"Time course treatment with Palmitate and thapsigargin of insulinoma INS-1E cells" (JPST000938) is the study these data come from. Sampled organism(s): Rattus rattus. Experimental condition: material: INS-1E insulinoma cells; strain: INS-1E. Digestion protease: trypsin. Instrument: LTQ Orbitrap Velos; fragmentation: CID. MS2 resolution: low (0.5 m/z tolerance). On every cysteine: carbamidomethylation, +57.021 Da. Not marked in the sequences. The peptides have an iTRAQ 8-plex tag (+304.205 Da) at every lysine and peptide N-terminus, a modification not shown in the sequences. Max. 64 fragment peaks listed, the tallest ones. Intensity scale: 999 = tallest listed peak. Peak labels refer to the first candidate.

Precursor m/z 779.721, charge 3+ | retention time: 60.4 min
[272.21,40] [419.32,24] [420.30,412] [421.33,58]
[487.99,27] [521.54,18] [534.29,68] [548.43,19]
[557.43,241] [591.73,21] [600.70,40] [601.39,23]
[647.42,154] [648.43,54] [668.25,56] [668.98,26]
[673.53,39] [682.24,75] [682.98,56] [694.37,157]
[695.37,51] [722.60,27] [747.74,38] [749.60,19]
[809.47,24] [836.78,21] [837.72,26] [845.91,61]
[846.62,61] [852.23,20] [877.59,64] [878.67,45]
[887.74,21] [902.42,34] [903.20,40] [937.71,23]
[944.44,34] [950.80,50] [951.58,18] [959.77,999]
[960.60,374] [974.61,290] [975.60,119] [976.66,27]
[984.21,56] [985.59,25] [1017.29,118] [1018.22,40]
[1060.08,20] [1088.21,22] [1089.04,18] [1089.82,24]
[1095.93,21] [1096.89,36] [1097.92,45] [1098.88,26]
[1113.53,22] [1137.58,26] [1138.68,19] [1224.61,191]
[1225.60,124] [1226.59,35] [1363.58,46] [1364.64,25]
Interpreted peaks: y2 +PR 272.21 | y4 +YV 534.29 | y5 +L 647.42 | y7 +TE 877.59 | y8 +P 974.61 | y8^2 487.99 | y9 +Y 1137.58 | y10 +S 1224.61 | y15^2 959.77 | b1 +D 420.30 | b6 1113.53 | b6^2 557.43 | b8 +SY 1363.58 | b11^2 +PTE 845.91 | b12^2 +L 902.42 | b13^2 +Y 984.21 | b1 iso1 421.33 | y5 iso1 648.43 | y7 iso1 878.67 | y8 iso1 975.60 | y9 iso1 1138.68 | y10 iso1 1225.60 | b8 iso1 1364.64
Putative peptide: DYRVCDSYPTELYVPR
Estimated probability: 0.99
Close rivals: none
Calculated monoisotopic mass: 2336.1414 Da
Intensity explained: 63%
Bonds covered: 9 of 15
Source protein: Myotubularin related protein 7 (Mtmr7, A0A8I6GGY0)
Protein positions: 178-193
Measured neutral mass: 2336.141 Da
Order not fixed by the main ion series: Y2-D6, T10-E11, P15-R16